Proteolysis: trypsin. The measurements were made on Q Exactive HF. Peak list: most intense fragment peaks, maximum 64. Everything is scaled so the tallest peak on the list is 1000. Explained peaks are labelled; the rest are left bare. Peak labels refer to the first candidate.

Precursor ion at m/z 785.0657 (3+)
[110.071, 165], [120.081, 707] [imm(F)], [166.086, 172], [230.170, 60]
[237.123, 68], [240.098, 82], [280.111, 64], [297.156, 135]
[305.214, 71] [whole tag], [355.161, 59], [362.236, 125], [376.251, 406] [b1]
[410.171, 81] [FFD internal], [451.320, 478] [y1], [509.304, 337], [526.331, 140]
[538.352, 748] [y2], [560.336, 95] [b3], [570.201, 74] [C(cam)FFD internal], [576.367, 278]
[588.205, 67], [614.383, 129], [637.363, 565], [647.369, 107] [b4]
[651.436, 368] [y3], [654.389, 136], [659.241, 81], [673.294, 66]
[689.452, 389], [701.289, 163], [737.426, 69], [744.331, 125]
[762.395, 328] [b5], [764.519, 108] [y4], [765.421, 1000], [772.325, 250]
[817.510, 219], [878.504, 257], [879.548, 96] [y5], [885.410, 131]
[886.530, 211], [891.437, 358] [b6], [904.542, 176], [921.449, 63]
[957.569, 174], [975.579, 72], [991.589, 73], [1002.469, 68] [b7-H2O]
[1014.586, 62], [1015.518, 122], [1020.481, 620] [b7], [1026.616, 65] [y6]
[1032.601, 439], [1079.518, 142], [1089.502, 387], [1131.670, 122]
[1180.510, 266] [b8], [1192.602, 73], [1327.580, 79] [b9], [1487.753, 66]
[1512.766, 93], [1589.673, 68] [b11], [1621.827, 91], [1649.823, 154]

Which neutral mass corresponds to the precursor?
First m/z − 1.00728, then × 3: 2352.175 Da.

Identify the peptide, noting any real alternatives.
(tmtpro)-APSSDEEC(cam)FFDLLSK(tmtpro) [secure, 99%]